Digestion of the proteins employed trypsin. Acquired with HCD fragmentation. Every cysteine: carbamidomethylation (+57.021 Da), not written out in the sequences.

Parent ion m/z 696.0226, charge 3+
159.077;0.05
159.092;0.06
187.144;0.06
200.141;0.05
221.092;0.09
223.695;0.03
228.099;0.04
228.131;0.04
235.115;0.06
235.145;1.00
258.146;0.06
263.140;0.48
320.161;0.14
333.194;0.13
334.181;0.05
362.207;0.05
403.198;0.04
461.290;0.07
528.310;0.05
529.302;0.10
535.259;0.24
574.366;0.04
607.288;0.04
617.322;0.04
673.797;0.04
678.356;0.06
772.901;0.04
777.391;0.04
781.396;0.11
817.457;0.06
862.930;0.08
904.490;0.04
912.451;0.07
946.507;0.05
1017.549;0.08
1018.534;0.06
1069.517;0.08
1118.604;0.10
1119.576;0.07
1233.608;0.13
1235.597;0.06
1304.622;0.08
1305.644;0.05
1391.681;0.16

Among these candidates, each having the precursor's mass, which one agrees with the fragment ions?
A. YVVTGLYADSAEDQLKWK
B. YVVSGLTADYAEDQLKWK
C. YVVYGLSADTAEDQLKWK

Option C.

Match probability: 99%
Peak identities:
159.077 → internal SA
159.092 → imm. W
221.092 → internal YG
235.145 → a2
258.146 → internal GLS
263.140 → b2
320.161 → internal VYG
333.194 → y2
362.207 → b3
461.290 → y3
574.366 → y4
781.396 → y14²⁺
817.457 → y6
862.930 → y15²⁺
912.451 → y16²⁺
946.507 → y7
1017.549 → y8
1069.517 → b10
1118.604 → y9
1233.608 → y10
1304.622 → y11
1391.681 → y12